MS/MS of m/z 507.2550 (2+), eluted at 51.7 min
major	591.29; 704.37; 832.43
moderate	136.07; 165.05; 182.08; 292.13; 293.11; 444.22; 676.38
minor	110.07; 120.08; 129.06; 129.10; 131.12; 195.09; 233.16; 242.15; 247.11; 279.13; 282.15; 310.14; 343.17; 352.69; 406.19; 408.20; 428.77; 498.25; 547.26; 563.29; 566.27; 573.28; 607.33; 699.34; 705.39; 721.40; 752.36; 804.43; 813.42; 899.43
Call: RADTFLQY
Confidence in the match: 99%
Precursor error: -2.3 ppm | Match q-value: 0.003 | Cleavage: one end was not made by the enzyme
Fragment ions: b5 (591.29), b6 (704.37), b7 (832.43), y1 (182.08), a6 (676.38), y2-17 (293.11), y2-18 (292.13), imm Y (136.07), b4 (444.22), imm F (120.08), a7 (804.43), y2 (310.14), internal LQ (242.15), a5 (563.29), b6^2 (352.69), b3 (343.17), y3-17 (406.19), p-18^2 (498.25), b5-18 (573.28)

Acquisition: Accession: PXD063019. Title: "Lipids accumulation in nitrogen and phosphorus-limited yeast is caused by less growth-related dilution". The study covers Yarrowia lipolytica and Rhodotorula toruloides. Recorded for this sample: strain: IFO0880; material: cells; method: label-free data-dependent acquisition, Orbitrap Fusion Lumos. Proteins were subjected to digestion with trypsin. Fragmentation technique: HCD.